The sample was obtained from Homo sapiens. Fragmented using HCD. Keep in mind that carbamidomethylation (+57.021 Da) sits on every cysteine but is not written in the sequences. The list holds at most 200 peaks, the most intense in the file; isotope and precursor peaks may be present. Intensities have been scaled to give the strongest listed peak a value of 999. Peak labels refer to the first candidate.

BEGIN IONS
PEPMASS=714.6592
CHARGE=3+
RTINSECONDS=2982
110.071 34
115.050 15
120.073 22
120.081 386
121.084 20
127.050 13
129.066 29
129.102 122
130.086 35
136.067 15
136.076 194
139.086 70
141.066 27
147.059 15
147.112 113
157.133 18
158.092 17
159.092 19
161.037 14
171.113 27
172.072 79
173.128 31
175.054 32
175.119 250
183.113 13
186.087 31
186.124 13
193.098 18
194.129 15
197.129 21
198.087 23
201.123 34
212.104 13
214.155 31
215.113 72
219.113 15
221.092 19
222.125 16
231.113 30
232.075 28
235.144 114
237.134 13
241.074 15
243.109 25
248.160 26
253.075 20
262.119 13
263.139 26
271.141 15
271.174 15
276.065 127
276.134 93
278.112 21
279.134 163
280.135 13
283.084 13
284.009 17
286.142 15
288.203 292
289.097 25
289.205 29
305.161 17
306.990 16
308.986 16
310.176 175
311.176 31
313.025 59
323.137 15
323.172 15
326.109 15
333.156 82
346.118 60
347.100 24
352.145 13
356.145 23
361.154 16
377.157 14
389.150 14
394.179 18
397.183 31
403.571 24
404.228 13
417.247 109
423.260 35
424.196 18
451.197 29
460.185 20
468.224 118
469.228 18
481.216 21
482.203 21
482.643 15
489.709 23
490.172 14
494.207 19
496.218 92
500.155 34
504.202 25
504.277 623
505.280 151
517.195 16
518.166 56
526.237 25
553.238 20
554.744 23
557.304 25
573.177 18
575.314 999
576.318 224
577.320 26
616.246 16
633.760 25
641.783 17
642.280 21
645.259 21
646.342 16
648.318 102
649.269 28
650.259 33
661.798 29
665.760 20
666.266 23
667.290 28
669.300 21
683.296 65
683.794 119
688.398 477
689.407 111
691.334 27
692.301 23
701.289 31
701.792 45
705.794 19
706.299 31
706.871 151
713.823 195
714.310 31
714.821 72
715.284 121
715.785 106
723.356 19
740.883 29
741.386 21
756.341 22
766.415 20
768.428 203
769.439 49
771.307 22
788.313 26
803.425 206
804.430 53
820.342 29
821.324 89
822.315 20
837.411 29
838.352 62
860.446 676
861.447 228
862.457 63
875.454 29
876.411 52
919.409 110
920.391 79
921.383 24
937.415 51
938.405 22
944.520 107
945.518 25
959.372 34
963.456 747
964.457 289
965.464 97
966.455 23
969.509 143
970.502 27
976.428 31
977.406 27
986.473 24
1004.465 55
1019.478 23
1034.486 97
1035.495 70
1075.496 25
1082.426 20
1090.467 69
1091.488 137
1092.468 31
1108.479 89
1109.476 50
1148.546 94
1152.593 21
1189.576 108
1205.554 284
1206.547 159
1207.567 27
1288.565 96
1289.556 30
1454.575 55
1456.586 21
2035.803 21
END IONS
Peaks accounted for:
y1 175.12
y2 288.20
y3 417.25
y4 504.28
y5 575.31
y6 688.40
y7 803.43
y8 860.45
y11 1148.55
y12 1205.55
b2 219.11
b3 276.13
b5 496.22
b11 937.42
b17 1454.58
y1-NH3 158.09
y2-NH3 271.17
y5-H2O 557.30
b7-H2O 649.27
b7-NH3 650.26
b8-H2O 706.30
b11-H2O 919.41
b11-NH3 920.39
b12-H2O 976.43
b12-NH3 977.41
a5 468.22
int. GG 115.05
int. GA 129.07
int. GN 172.07
int. GGA 186.09
int. GY-CO 193.10
int. GY 221.09
int. AC 232.08
int. GGGA 243.11
int. GGGV 271.14
int. GYG 278.11
int. GDL 286.14
int. GAC 289.10
int. GGAC 346.12
imm F 120.08
imm Y 136.08
imm F+i 121.08
y2+i 289.21
a5+i 469.23
y4+i 505.28
y5+i 576.32
y5+2i 577.32
y6+i 689.41
y7+i 804.43
y8+i 861.45
y8+2i 862.46
Best hit: AFGYGNGGGVGGGACGDLASEIR 80%; or AFGYGNGGGGVGGACGDLASEIR 20%
Observed mass: 2140.956 Da